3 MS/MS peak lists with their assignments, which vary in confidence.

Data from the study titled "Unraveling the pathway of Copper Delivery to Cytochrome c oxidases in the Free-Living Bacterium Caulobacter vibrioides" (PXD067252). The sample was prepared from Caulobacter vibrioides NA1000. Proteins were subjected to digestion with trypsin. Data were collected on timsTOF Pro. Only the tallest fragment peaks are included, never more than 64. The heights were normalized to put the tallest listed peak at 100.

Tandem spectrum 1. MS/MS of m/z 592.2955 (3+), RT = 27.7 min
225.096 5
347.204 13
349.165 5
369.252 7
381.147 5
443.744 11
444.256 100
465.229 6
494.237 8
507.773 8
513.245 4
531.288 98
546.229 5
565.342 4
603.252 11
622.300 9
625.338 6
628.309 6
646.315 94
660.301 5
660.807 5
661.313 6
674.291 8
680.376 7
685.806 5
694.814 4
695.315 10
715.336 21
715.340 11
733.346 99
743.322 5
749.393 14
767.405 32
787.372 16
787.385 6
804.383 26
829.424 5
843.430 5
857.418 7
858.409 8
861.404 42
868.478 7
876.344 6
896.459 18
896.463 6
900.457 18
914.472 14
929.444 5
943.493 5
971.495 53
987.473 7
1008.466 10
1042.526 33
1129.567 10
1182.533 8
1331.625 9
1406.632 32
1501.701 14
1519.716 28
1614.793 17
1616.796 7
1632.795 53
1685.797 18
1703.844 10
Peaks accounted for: y3+ = 347.20, y4+ = 444.26, y5+ = 531.29, y6+ = 646.32, y7+ = 733.35, y8+ = 804.38, y9+ = 861.40, y10+ = 1008.47, y12+ = 1182.53, y13++ = 660.30, y14+ = 1406.63, y15+ = 1519.72, y16+ = 1632.80, y17+ = 1703.84, b4+ = 369.25, b7+ = 680.38, b8+ = 767.41, b9+ = 914.47, b10+ = 971.50, b11+ = 1042.53, b12+ = 1129.57, b14+ = 1331.63, y6-H2O+ = 628.31, y7-H2O+ = 715.34, y14-H2O++ = 694.81, y15-H2O+ = 1501.70, y16-H2O+ = 1614.79, b8-H2O+ = 749.39, b9-H2O+ = 896.46, a10+ = 943.49, SH internal = 225.10, y13++ 13C = 660.81, y13++ 13C2 = 661.31
Best hit: AALLSHSSFGASDSPTAR
Conf.: 0.99
Other contenders: nothing close
Modifications: none | Share of listed intensity explained: 78% | Protein match: NADP-dependent malic enzyme (CCNA_02704, A0A0H3CCV7) | Order taken from the database: T16-R18

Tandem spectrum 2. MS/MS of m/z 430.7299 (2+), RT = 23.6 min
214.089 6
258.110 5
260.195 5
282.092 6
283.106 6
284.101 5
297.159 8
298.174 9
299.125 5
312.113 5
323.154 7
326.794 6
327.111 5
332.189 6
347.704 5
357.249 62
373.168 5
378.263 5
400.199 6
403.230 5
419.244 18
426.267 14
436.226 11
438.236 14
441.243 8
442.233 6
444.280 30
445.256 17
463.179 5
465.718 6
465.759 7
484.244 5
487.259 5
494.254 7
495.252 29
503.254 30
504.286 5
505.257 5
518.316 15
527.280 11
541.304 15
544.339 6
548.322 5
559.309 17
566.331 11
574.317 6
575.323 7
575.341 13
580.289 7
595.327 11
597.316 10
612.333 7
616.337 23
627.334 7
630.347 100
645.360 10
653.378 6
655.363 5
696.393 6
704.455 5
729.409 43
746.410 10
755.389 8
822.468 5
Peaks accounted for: y2+ = 260.20, y3+ = 357.25, y4+ = 444.28, y5+ = 559.31, y6+ = 630.35, y7+ = 729.41, y4-H2O+ = 426.27, y5-H2O+ = 541.30, y6-H2O+ = 612.33, SPL internal = 298.17, VADS internal = 373.17
Best hit: MVADSPLK
Conf.: 0.99
Other contenders: nothing close
Modifications: none | Share of listed intensity explained: 40% | Protein match: NADP-dependent malic enzyme (CCNA_02704, A0A0H3CCV7) | Order taken from the database: L7-K8

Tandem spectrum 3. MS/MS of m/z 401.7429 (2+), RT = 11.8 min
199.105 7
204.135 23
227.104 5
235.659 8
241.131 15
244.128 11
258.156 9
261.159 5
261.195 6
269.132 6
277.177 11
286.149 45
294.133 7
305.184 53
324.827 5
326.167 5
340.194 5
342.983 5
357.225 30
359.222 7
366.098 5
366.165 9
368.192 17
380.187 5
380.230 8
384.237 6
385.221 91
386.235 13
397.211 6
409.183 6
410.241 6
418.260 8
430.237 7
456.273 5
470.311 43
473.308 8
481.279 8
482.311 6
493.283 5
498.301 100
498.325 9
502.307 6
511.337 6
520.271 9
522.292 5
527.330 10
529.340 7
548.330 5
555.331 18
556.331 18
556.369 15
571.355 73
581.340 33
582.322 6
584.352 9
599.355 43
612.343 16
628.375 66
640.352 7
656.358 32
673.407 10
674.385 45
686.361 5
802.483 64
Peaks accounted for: y2+ = 204.14, y3+ = 305.18, y4+ = 418.26, b2+ = 286.15, b3+ = 385.22, b4+ = 498.30, b5+ = 599.36, y6-H2O+ = 628.38, b3-NH3+ = 368.19, b4-NH3+ = 481.28, b5-H2O+ = 581.34, b5-NH3+ = 582.32, a2+ = 258.16, a3+ = 357.23, a4+ = 470.31, a5+ = 571.36, precursor+ = 802.48
Best hit: REVITGK
Conf.: 0.80
Other contenders: something unlisted, 0.20